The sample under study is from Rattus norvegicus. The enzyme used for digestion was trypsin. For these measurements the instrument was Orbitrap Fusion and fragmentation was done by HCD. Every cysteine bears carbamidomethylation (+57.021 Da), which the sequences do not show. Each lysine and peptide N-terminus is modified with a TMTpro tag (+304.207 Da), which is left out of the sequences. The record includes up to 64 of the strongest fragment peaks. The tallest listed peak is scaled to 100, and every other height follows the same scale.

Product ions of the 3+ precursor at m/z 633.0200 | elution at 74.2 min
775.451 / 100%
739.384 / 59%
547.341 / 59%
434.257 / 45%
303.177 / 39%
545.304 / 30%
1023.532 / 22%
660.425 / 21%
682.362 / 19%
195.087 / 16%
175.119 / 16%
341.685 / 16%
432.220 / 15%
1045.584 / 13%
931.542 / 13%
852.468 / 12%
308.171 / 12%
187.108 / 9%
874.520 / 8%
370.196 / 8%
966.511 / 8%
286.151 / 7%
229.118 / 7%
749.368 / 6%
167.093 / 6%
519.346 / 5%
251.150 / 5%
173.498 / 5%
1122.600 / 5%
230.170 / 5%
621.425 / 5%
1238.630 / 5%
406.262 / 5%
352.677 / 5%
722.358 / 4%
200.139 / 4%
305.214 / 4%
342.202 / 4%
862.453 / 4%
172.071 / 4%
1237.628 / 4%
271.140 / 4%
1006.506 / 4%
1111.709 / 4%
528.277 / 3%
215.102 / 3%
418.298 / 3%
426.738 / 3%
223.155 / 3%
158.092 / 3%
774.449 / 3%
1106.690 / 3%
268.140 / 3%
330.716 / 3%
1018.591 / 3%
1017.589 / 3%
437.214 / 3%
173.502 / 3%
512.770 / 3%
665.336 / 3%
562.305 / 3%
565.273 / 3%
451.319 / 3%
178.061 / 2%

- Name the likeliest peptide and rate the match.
  ELLDVGNIGHLEQR [99%]

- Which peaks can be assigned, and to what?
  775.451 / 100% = b4
739.384 / 59% = y6
547.341 / 59% = b2
434.257 / 45% = b1
303.177 / 39% = y2
545.304 / 30% = y4
1023.532 / 22% = y9
660.425 / 21% = b3
682.362 / 19% = y5
195.087 / 16% = int(GH)
175.119 / 16% = y1
341.685 / 16% = y5^2
432.220 / 15% = y3
1045.584 / 13% = b7
931.542 / 13% = b6
852.468 / 12% = y7
308.171 / 12% = int(IGH)
187.108 / 9% = int(DV-CO)
874.520 / 8% = b5
370.196 / 8% = y6^2
966.511 / 8% = y8
286.151 / 7% = y2-NH3
229.118 / 7% = int(LD)
749.368 / 6% = unassigned
167.093 / 6% = int(GH-CO)
519.346 / 5% = a2
251.150 / 5% = int(HL)
173.498 / 5% = unassigned
1122.600 / 5% = y10
230.170 / 5% = unassigned
621.425 / 5% = unassigned
1238.630 / 5% = y11+i
406.262 / 5% = a1
352.677 / 5% = unassigned
722.358 / 4% = y6-NH3
200.139 / 4% = unassigned
305.214 / 4% = tag ion
342.202 / 4% = int(LLD)
862.453 / 4% = unassigned
172.071 / 4% = int(GN)
1237.628 / 4% = y11
271.140 / 4% = int(VGN)
1006.506 / 4% = y9-NH3
1111.709 / 4% = unassigned
528.277 / 3% = y4-NH3
215.102 / 3% = int(DV)
418.298 / 3% = unassigned
426.738 / 3% = y7^2
223.155 / 3% = int(HL-CO)
158.092 / 3% = y1-NH3
774.449 / 3% = unassigned
1106.690 / 3% = unassigned
268.140 / 3% = unassigned
330.716 / 3% = unassigned
1018.591 / 3% = a7+i
1017.589 / 3% = a7
437.214 / 3% = int(GHLE)
173.502 / 3% = unassigned
512.770 / 3% = unassigned
665.336 / 3% = y5-NH3
562.305 / 3% = unassigned
565.273 / 3% = unassigned
451.319 / 3% = unassigned
178.061 / 2% = unassigned

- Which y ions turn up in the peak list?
  y1, y2, y3, y4, y5, y6, y7, y8, y9, y10 and y11.

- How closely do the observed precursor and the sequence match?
  The computed m/z is 633.0203; the error is therefore -0.4 ppm.

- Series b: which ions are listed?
  b1, b2, b3, b4, b5, b6 and b7.

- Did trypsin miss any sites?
  No missed sites.